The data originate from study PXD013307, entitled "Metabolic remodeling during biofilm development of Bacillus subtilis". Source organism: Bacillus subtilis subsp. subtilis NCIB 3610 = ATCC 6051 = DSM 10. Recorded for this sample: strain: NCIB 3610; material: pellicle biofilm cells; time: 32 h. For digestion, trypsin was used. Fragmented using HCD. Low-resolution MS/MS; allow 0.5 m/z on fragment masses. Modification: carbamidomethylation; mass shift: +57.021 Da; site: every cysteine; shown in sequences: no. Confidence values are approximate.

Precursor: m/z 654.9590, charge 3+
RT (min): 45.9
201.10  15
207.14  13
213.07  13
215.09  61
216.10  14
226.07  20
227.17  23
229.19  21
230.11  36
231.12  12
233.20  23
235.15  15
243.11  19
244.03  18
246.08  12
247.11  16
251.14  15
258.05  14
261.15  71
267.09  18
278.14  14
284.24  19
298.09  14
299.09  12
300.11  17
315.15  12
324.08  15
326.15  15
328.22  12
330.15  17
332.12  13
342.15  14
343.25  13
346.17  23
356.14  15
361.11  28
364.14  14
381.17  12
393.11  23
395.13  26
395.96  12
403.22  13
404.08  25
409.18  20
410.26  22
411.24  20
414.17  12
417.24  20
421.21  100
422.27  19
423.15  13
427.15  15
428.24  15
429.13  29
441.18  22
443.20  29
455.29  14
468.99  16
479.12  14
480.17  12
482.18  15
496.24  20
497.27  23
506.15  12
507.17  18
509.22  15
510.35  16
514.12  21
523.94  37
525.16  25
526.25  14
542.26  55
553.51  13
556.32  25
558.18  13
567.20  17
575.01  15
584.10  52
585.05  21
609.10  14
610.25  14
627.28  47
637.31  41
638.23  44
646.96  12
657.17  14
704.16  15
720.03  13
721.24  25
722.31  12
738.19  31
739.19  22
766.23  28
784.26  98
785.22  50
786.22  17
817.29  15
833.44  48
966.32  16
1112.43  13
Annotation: y2+ = 261.15; y3+ = 421.21; y4+ = 584.10; y6+ = 784.26; y9+ = 1112.43; b2+ = 215.09; b3+ = 346.17; b6+ = 738.19; b8+ = 966.32; y2-H2O+ = 243.11; y3-NH3+ = 404.08; y4-NH3+ = 567.20; y5-H2O+ = 637.31; y5-NH3+ = 638.23; y6-H2O+ = 766.23; b5-NH3+ = 558.18; b6-NH3+ = 721.24; y3+ isotope = 422.27; y4+ isotope = 585.05; b6-NH3+ isotope = 722.31; y6+ isotope = 785.22
Call: TLMDNYLDNVEAYCNK, probability 0.99
Modified residues: only the fixed ones; Calculated monoisotopic mass: 1961.8499 Da; Explained intensity: 35%; Backbone bonds with an ion: 9 of 15; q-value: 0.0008; Taxon: Bacillus subtilis; Order taken from the database: T1-L2, D4-Y6, N9-V10, E11-A12, N15-K16